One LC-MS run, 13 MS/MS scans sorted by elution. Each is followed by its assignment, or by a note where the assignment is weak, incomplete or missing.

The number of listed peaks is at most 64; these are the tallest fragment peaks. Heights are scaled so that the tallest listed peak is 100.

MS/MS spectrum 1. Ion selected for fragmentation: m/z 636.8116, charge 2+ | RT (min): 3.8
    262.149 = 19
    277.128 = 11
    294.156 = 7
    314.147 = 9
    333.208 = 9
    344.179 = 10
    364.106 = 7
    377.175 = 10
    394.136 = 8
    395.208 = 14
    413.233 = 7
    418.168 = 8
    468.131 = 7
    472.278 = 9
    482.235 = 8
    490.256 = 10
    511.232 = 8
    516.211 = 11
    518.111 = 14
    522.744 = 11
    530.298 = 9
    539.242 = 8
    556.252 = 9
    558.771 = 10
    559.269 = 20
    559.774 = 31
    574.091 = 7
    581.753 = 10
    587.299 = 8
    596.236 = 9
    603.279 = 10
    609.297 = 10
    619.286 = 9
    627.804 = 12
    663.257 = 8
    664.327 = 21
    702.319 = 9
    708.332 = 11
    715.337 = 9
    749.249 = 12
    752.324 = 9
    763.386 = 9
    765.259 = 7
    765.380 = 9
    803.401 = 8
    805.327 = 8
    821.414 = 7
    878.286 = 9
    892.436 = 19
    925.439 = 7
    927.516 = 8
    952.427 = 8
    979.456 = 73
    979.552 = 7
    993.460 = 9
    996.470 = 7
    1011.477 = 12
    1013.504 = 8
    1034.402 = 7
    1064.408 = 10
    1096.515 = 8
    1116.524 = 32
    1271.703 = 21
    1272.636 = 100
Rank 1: (+57.02)-VHSEVSSLDSR
Estimated probability: 80%
Precursor neutral mass: 1271.609 Da
Fragment assignments:
| m/z | ion |
|---|---|
| 262.149 | y2 |
| 294.156 | b2 |
| 377.175 | y3 |
| 490.256 | y4 |
| 558.771 | y10++ |
| 609.297 | b5 |
| 627.804 | precursor-H2O++ |
| 664.327 | y6 |
| 763.386 | y7 |
| 892.436 | y8 |
| 979.456 | y9 |
| 993.460 | b9-H2O |
| 1011.477 | b9 |
| 1116.524 | y10 |

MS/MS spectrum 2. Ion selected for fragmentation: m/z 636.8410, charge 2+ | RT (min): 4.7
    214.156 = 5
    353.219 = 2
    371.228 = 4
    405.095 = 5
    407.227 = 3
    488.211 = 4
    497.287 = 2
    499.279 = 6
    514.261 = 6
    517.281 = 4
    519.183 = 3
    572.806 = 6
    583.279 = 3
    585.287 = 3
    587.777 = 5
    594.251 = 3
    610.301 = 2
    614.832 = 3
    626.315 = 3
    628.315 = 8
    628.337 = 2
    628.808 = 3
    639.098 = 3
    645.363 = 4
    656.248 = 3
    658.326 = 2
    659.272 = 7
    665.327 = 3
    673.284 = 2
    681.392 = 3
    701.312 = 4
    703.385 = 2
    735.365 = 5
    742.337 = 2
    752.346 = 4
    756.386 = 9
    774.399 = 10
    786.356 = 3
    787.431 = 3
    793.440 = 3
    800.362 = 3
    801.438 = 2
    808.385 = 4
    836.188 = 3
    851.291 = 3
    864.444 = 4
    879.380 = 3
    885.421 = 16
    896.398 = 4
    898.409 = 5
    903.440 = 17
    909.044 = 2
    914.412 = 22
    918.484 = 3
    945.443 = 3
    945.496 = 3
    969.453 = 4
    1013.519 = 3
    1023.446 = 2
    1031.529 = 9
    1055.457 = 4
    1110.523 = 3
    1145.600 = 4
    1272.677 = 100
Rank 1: (+57.02)-ALKEEGNDLVK
Estimated probability: 90%
Calculated monoisotopic mass: 1271.6721 Da | Species: Mus musculus | Precursor neutral mass: 1271.667 Da | Residues the ladder does not order: G6-D8, V10-K11
Fragment assignments:
| m/z | ion |
|---|---|
| 214.156 | a2 |
| 353.219 | b3-NH3 |
| 371.228 | int(LKE) |
| 499.279 | b4 |
| 514.261 | b9++ |
| 572.806 | y10++ |
| 628.337 | b5 |
| 645.363 | y6 |
| 756.386 | y7-H2O |
| 774.399 | y7 |
| 885.421 | y8-H2O |
| 896.398 | b8-H2O |
| 903.440 | y8 |
| 914.412 | b8 |
| 1013.519 | y9-H2O |
| 1031.529 | y9 |
| 1272.677 | precursor |

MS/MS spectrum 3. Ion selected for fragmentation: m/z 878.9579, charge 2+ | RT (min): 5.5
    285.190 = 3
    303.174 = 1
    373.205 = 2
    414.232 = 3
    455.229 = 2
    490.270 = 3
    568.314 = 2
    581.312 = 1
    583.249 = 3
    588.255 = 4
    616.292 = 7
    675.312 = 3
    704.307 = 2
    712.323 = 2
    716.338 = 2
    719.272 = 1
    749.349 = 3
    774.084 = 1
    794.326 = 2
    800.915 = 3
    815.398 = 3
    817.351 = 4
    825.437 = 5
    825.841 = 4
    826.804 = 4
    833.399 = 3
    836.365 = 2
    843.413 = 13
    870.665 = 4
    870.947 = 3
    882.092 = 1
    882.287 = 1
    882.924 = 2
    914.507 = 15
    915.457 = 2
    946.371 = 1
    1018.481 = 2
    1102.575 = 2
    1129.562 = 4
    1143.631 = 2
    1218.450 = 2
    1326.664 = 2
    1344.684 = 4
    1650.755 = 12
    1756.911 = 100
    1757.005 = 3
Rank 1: (+57.02)-VKEDSQVPATQTLQR
Estimated probability: 35%
Precursor neutral mass: 1755.901 Da
Fragment assignments:
| m/z | ion |
|---|---|
| 285.190 | b2 |
| 303.174 | y2 |
| 414.232 | b3 |
| 616.292 | b5 |
| 800.915 | y14++ |
| 843.413 | b7 |
| 914.507 | y8 |
| 1326.664 | y12-NH3 |
| 1756.911 | precursor |

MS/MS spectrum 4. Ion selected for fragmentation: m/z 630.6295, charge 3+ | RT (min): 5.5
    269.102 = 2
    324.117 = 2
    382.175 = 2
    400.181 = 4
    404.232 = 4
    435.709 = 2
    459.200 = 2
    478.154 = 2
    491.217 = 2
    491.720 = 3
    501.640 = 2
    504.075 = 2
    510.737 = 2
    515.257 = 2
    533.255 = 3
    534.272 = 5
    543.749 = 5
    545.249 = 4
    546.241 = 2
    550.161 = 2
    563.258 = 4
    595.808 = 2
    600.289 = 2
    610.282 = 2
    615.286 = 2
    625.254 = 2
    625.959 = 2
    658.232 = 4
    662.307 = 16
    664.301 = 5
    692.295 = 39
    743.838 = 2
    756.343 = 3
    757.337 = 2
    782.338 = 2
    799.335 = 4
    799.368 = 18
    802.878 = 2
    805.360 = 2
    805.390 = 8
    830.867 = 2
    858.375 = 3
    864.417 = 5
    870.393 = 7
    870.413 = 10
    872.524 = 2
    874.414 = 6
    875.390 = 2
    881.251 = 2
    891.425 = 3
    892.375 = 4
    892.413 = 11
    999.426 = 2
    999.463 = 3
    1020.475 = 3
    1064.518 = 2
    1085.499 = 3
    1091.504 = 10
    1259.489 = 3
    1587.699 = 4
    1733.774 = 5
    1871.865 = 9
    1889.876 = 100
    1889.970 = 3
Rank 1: (+57.02)-RFDSELSQAHEETQR
Estimated probability: 65%
Could also be: RFD(+57.02)SELSQAHEETQR (confidence 5%)
Positional isomers that this scan does not fully resolve.
Precursor neutral mass: 1888.867 Da
Fragment assignments, taking the likeliest candidate:
| m/z | ion |
|---|---|
| 400.181 | y6++ |
| 404.232 | y3 |
| 435.709 | y7++ |
| 459.200 | b3-NH3 |
| 491.217 | y8-NH3++ |
| 510.737 | b8++ |
| 515.257 | y4-H2O |
| 545.249 | b4-H2O |
| 546.241 | b4-NH3 |
| 563.258 | b4 |
| 662.307 | y5 |
| 664.301 | a5 |
| 692.295 | b5 |
| 743.838 | b12++ |
| 756.343 | y13-H2O++ |
| 782.338 | y6-NH3 |
| 799.368 | y6 |
| 805.390 | b6 |
| 858.375 | b14++ |
| 864.417 | a7 |
| 870.413 | y7 |
| 874.414 | b7-H2O |
| 875.390 | b7-NH3 |
| 892.413 | b7 |
| 1020.475 | b8 |
| 1085.499 | y9 |
| 1091.504 | b9 |
| 1587.699 | b13 |
| 1889.876 | precursor |

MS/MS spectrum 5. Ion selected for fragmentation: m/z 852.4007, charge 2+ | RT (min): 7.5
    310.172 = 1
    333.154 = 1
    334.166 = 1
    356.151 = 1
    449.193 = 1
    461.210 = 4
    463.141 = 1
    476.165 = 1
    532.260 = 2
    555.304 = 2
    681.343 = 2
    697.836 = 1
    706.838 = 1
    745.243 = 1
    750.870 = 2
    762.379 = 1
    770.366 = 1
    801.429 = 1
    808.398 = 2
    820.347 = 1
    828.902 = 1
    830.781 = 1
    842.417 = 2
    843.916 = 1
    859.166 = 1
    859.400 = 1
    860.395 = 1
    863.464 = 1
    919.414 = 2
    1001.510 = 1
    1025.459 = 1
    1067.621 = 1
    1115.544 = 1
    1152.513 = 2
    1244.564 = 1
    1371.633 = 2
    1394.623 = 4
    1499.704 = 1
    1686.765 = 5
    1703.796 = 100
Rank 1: (+57.02)-FQQAGYRDEIEYK
Estimated probability: 40%
Precursor neutral mass: 1702.787 Da
Fragment assignments:
| m/z | ion |
|---|---|
| 310.172 | y2 |
| 333.154 | b2 |
| 461.210 | b3 |
| 532.260 | b4 |
| 681.343 | y5 |
| 1115.544 | y8 |
| 1152.513 | b9 |
| 1371.633 | y11 |
| 1394.623 | b11 |
| 1499.704 | y12 |
| 1703.796 | precursor |

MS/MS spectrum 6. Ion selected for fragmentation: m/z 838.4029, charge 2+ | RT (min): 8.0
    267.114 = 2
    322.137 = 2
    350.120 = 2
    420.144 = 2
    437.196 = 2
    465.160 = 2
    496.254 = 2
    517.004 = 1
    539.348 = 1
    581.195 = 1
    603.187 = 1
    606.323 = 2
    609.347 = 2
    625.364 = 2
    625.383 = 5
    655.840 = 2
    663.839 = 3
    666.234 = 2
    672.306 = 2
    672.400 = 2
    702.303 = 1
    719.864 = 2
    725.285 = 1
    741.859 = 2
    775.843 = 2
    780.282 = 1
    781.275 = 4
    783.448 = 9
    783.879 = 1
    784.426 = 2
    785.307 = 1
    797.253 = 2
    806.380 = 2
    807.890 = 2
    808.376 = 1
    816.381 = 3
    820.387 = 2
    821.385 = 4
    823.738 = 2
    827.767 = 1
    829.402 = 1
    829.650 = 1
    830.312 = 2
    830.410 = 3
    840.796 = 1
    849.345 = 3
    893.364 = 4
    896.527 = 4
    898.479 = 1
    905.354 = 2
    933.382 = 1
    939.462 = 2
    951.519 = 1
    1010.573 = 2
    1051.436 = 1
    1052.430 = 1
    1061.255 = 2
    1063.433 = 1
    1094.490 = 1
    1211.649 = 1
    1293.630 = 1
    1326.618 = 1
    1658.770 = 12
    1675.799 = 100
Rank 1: (+57.02)-YEDSNNLGTSHLLR
Estimated probability: 35%
Precursor neutral mass: 1674.791 Da
Fragment assignments:
| m/z | ion |
|---|---|
| 322.137 | a2 |
| 465.160 | b3 |
| 606.323 | y11++ |
| 625.383 | y5 |
| 663.839 | y12++ |
| 666.234 | b5 |
| 780.282 | b6 |
| 783.448 | y7 |
| 829.402 | precursor-H2O++ |
| 893.364 | b7 |
| 896.527 | y8 |
| 1010.573 | y9 |
| 1051.436 | b9 |
| 1052.430 | b9 iso1 |
| 1211.649 | y11 |
| 1675.799 | precursor |

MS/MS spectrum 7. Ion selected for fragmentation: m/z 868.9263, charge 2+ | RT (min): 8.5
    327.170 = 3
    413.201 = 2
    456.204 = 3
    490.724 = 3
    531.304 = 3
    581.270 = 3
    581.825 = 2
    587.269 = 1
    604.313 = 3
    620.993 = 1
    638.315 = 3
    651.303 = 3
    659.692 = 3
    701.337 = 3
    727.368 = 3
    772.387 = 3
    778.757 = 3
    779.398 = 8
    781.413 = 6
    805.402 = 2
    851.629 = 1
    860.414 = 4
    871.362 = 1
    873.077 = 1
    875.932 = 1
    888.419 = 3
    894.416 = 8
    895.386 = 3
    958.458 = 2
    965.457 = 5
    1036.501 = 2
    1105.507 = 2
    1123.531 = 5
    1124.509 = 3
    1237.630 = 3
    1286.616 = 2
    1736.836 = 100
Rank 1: (+57.02)-GGVTEISAADKAEEFR
Estimated probability: 30%
Precursor neutral mass: 1735.838 Da
Fragment assignments:
| m/z | ion |
|---|---|
| 651.303 | y5 |
| 701.337 | b7 |
| 772.387 | b8 |
| 779.398 | y6 |
| 860.414 | precursor-NH3++ |
| 894.416 | y7 |
| 958.458 | b10 |
| 965.457 | y8 |
| 1036.501 | y9 |
| 1105.507 | y10-H2O |
| 1123.531 | y10 |
| 1286.616 | b13 |
| 1736.836 | precursor |

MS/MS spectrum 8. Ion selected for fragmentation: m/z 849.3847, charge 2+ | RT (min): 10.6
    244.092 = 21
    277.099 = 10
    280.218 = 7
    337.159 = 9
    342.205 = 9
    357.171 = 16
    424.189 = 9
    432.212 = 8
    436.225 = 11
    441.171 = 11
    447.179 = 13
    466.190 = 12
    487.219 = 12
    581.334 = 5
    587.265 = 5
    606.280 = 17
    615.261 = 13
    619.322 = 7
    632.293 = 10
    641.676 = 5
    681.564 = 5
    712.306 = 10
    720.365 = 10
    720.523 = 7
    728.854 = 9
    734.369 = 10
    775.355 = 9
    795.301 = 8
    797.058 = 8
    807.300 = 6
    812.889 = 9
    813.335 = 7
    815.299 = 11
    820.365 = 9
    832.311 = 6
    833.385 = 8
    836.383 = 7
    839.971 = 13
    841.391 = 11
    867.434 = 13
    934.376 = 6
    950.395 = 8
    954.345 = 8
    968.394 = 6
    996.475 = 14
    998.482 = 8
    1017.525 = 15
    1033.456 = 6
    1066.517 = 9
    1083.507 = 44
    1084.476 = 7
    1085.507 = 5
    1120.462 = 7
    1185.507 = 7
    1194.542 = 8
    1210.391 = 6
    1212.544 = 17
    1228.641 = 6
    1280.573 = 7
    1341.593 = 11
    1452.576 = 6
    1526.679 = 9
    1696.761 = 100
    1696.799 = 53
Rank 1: N(+0.98)QLEESEFTC(+57.02)AAAVK
Estimated probability: 70%
Could also be: NQ(+0.98)LEESEFTC(+57.02)AAAVK (confidence 25%)
Positional isomers that this scan does not fully resolve.
Species: Mus musculus | Precursor neutral mass: 1696.755 Da
Fragment assignments, taking the likeliest candidate:
| m/z | ion |
|---|---|
| 244.092 | b2 |
| 357.171 | b3 |
| 587.265 | a5 |
| 615.261 | b5 |
| 619.322 | y6 |
| 720.365 | y7 |
| 813.335 | b7-H2O |
| 867.434 | y8 |
| 996.475 | y9 |
| 1083.507 | y10 |
| 1194.542 | y11-H2O |
| 1212.544 | y11 |
| 1341.593 | y12 |
| 1452.576 | b13 |

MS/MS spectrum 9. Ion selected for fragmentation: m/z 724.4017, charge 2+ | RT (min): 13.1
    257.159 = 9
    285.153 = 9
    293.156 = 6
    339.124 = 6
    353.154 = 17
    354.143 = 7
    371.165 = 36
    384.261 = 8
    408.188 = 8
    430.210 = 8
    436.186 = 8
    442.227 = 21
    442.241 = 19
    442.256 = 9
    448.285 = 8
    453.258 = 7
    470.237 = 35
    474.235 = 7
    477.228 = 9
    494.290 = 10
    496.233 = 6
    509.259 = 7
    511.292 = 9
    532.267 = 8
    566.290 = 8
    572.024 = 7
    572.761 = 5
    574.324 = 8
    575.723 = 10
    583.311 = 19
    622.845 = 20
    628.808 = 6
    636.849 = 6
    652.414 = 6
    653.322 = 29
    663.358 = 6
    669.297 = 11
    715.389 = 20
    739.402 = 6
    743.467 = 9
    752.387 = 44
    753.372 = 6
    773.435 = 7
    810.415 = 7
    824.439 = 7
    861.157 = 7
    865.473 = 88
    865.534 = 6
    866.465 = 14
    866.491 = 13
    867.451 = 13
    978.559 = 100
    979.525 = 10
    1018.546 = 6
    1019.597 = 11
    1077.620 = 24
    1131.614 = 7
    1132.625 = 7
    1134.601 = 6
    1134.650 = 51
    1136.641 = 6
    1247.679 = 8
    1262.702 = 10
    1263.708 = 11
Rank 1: (+57.02)-GAQGVILVYDVTR
Estimated probability: 70%
Precursor neutral mass: 1446.789 Da
Fragment assignments:
| m/z | ion |
|---|---|
| 285.153 | int(QGV) |
| 353.154 | b4-H2O |
| 354.143 | b4-NH3 |
| 371.165 | b4 |
| 442.241 | a5 |
| 470.237 | b5 |
| 477.228 | int(VYDV) |
| 566.290 | b6-NH3 |
| 583.311 | b6 |
| 622.845 | y11-H2O++ |
| 653.322 | y5 |
| 715.389 | precursor-H2O++ |
| 752.387 | y6 |
| 865.473 | y7 |
| 978.559 | y8 |
| 1077.620 | y9 |
| 1134.650 | y10 |
| 1262.702 | y11 |
| 1263.708 | y11 iso1 |

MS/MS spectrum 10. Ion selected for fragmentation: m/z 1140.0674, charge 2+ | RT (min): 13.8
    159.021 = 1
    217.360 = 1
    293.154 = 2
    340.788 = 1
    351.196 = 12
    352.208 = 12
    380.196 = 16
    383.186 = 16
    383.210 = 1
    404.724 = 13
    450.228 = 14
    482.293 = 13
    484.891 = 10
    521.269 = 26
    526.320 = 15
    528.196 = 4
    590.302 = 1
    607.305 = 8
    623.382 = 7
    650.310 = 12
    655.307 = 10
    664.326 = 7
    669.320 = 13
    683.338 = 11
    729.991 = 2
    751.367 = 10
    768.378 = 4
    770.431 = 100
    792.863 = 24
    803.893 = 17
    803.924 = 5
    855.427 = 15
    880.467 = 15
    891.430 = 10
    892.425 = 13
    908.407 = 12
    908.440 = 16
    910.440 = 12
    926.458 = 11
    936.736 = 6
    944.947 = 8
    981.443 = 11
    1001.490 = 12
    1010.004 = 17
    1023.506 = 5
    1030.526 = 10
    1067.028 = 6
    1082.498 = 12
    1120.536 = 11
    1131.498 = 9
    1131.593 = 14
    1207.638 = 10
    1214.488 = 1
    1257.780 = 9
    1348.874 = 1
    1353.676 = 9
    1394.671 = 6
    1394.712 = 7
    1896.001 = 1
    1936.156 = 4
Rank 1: no confident match
Precursor neutral mass: 2278.120 Da

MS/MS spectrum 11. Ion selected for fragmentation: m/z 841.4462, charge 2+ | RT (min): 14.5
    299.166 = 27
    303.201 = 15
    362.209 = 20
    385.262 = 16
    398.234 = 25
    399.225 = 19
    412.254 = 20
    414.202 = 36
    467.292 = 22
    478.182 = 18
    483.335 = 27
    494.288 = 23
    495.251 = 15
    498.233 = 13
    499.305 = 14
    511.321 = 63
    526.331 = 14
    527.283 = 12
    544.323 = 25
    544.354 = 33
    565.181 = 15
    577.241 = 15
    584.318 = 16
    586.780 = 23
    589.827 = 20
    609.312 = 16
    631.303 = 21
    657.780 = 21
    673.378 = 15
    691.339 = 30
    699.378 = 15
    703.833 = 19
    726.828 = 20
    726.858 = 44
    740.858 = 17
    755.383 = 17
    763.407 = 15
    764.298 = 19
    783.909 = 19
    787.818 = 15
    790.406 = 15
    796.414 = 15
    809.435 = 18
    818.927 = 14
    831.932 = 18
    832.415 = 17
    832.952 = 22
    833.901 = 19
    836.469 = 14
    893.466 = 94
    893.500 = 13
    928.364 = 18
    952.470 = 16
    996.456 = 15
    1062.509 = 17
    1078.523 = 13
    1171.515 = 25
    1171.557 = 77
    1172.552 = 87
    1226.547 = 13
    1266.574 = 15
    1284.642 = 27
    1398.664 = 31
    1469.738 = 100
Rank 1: unassigned
Precursor neutral mass: 1680.878 Da

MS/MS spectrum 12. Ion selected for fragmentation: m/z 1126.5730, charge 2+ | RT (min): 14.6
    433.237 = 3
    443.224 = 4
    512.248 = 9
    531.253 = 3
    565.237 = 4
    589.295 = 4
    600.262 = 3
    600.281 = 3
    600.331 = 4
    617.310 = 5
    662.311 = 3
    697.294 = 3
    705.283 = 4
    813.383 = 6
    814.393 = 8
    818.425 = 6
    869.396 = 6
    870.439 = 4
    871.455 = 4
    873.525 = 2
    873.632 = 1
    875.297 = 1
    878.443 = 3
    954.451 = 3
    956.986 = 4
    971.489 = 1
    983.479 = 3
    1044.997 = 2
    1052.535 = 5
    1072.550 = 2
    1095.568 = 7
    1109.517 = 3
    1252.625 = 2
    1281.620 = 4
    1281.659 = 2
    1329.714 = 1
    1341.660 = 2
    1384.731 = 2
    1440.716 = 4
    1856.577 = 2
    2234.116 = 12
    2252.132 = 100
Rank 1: (+57.02)-IGNTSSPVGTVSLIDFSSNTAK
Estimated probability: 35%
Precursor neutral mass: 2251.131 Da
Fragment assignments:
| m/z | ion |
|---|---|
| 433.237 | y4 |
| 443.224 | b4 |
| 512.248 | b5-H2O |
| 589.295 | y6-H2O |
| 600.262 | b6-NH3 |
| 818.425 | y16++ |
| 869.396 | y8 |
| 870.439 | b9 |
| 954.451 | b10-NH3 |
| 971.489 | b10 |
| 1052.535 | b11-H2O |
| 1095.568 | y10 |
| 1281.659 | y12 |
| 2252.132 | precursor |

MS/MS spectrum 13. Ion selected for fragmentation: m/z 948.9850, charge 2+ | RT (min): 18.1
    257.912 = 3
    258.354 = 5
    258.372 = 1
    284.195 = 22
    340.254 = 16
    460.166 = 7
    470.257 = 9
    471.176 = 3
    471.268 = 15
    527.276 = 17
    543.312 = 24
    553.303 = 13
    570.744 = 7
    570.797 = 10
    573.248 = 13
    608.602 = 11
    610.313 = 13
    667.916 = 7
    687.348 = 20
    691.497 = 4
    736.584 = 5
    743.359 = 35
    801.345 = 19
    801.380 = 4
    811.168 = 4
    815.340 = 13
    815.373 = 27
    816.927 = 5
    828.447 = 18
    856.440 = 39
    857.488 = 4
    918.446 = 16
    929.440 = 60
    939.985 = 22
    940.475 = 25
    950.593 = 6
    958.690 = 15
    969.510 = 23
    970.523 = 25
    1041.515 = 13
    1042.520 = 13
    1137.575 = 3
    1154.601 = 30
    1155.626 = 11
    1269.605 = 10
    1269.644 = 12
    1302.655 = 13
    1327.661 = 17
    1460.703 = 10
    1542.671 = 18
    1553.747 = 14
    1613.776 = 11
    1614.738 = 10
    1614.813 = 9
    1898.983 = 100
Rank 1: (+57.02)-LLADTGDLILENFYDK
Estimated probability: 40%
Precursor neutral mass: 1895.955 Da
Fragment assignments:
| m/z | ion |
|---|---|
| 284.195 | b2 |
| 470.257 | b4 |
| 553.303 | b5-H2O |
| 610.313 | b6-H2O |
| 743.359 | b7 |
| 815.373 | y6 |
| 828.447 | a8 |
| 856.440 | b8 |
| 939.985 | precursor-H2O++ |
| 940.475 | precursor-NH3++ |
| 969.510 | b9 |
| 1041.515 | y8 |
| 1042.520 | y8 iso1 |
| 1137.575 | y9-NH3 |
| 1154.601 | y9 |
| 1269.644 | y10 |
| 1613.776 | y14 |

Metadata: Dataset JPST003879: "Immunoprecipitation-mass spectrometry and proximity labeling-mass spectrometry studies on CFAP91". The biological material was derived from Mus musculus. The study asks which proteins interact with or lie close to the radial spoke 3 protein CFAP91 in mouse testis and sperm. Testis lysates from wild-type mice and from Cfap91 knockout mice rescued with a CFAP91-BioID2-3xFLAG transgene were immunoprecipitated with anti-FLAG. Sperm from the same genotypes were biotin-labelled and streptavidin pull-downs were analysed by LC-MS/MS. Sample conditions: method: nanoLC-MS/MS, timsTOF Pro. Proteins were cut into peptides with trypsin.